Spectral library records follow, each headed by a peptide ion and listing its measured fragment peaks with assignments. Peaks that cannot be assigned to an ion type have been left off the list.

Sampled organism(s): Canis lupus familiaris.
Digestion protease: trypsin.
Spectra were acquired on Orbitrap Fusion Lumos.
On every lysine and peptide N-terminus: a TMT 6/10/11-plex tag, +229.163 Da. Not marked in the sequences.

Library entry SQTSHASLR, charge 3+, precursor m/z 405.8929
(110.071, 100) = Imm-H, (158.092, 15) = y1-NH3, (175.119, 52) = y1, (230.170, 56) = whole tag, (271.176, 16) = y2-NH3, (292.169, 16) = y5^2, (317.202, 29) = b1, (375.235, 31) = y3,
(417.266, 21) = a2, (445.261, 63) = b2, (518.314, 20) = a3, (528.298, 14) = b3-H2O, (546.309, 34) = b3, (583.331, 37) = y5, (605.347, 18) = a4, (615.332, 22) = b4-H2O,
(633.341, 39) = b4
Estimated confidence: 0.99

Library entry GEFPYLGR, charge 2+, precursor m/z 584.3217
(136.076, 11) = Imm-Y, (158.092, 16) = y1-NH3, (175.119, 65) = y1, (230.170, 100) = whole tag, (328.197, 18) = y3-NH3, (416.234, 45) = b2, (535.306, 19) = a3, (563.303, 91) = b3,
(588.311, 14) = y5-NH3, (605.340, 19) = y5, (660.357, 13) = b4, (752.413, 15) = y6, (823.418, 31) = b5
Estimated confidence: 0.95